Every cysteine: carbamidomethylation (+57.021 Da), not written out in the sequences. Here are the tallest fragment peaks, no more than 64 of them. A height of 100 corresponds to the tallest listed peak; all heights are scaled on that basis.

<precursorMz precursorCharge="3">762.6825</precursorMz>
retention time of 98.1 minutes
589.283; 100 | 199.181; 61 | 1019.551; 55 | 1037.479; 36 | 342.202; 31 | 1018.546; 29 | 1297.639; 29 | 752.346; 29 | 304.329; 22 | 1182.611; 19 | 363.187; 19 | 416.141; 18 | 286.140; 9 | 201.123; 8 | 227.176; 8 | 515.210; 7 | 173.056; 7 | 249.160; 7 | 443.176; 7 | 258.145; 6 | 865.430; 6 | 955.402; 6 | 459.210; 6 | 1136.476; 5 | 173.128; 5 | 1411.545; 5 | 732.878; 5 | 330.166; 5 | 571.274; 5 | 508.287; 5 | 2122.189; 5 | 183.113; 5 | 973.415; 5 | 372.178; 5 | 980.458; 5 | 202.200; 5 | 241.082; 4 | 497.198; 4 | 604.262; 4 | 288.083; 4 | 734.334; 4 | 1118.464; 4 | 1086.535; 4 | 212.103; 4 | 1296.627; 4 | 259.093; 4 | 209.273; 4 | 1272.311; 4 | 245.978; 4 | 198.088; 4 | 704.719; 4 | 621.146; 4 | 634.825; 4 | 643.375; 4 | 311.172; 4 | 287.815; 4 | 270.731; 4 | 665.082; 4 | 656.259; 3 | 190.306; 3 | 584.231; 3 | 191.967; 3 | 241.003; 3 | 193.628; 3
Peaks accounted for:
- b2, 173.056
- internal-SL-CO, 173.128
- internal-SL-H2O, 183.113
- internal-SL, 201.123
- internal-EE-H2O, 241.082
- y2-H2O, 258.145
- internal-EE, 259.093
- y5-H2O++, 286.140
- b3, 288.083
- internal-SLE, 330.166
- y3, 363.187
- internal-LEE, 372.178
- b5, 416.141
- internal-PESE, 443.176
- internal-SLEE, 459.210
- b6-H2O, 497.198
- b6, 515.210
- y5-H2O, 571.274
- b7-H2O, 584.231
- y5, 589.283
- y6-H2O, 734.334
- y6, 752.346
- y7, 865.430
- b10-H2O, 955.402
- b10, 973.415
- y8, 980.458
- y9, 1037.479
- b11-H2O, 1118.464
- b11, 1136.476
ID: DGDGAVSLEEYLGDLYPESEK
Chance of being right: 99%
Modifications: none
Elemental formula: C99H148N22O40
Theoretical neutral mass: 2285.0223 Da
Precursor mass error: +1.5 ppm
Bonds covered: 12 of 20
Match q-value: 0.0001
Observed mass: 2285.026 Da
Stretches of unproven order: D1-G2, G4-A5, S7-E10, P17-E18, S19-K21

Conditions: Protease used: trypsin. Source instrument: Q Exactive.